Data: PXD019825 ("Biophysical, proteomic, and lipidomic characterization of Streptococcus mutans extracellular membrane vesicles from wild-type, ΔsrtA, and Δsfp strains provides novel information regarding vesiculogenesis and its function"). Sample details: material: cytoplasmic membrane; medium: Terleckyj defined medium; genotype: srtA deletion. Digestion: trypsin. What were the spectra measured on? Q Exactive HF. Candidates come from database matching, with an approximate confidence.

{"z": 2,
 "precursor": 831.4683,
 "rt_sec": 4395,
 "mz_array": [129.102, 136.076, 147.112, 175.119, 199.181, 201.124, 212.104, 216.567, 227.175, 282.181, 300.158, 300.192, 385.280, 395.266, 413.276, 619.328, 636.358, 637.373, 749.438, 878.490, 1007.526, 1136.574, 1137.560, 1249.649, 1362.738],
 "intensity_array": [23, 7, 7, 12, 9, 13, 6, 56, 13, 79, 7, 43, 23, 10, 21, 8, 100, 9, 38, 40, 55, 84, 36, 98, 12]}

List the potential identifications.
LSVILEEEIPNHLR (confidence 0.99)

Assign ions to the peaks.
175.119 y1; 199.181 internal IL-CO; 201.124 b2; 212.104 internal PN; 227.175 internal IL; 282.181 b3-H2O; 300.192 b3; 385.280 a4; 395.266 b4-H2O; 413.276 b4; 619.328 y5-NH3; 636.358 y5; 749.438 y6; 878.490 y7; 1007.526 y8; 1136.574 y9; 1249.649 y10; 1362.738 y11

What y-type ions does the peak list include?
y1, y5, y6, y7, y8, y9, y10 and y11.

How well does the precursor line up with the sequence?
Theoretical m/z = 831.4647, thus error = +4.3 ppm.

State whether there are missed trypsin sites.
None were missed.